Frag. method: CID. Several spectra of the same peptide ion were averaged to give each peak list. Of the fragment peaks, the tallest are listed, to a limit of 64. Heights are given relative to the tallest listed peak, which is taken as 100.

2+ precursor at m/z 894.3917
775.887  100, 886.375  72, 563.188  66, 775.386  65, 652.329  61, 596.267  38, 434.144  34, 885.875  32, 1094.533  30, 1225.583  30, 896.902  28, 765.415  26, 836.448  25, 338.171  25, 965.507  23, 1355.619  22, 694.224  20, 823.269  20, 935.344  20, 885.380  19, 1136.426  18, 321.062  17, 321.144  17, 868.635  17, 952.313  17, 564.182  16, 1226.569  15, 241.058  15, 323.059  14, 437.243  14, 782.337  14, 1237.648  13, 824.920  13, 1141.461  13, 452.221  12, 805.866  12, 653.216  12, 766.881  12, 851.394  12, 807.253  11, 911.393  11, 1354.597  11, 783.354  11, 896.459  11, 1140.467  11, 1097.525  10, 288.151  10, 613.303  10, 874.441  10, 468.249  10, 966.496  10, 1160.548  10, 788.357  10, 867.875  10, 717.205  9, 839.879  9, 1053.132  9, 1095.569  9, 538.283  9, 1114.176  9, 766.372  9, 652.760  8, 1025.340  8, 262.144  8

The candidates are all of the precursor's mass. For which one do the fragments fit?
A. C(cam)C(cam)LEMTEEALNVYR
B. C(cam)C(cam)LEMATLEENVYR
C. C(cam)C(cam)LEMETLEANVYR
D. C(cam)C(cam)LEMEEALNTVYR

Candidate D. Matches (b and y ions) = 10 for A, 10 for B, 12 for C and 18 for D.

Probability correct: 0.99
Peak annotations: 338.171: y2 | 437.243: y3 | 538.283: y4 | 652.329: y5 | 765.415: y6 | 836.448: y7 | 965.507: y8 | 1094.533: y9 | 1225.583: y10 | 613.303: y10²⁺ | 1354.597: y11 | 321.062: b2 | 434.144: b3 | 563.188: b4 | 694.224: b5 | 823.269: b6 | 952.313: b7 | 1136.426: b9 | 321.144: y2-NH3 | 805.866: y13-NH3²⁺ | 885.380: precursor-H2O²⁺ | 885.875: precursor-NH3²⁺ | 564.182: b4 13C | 966.496: y8 13C | 1226.569: y10 13C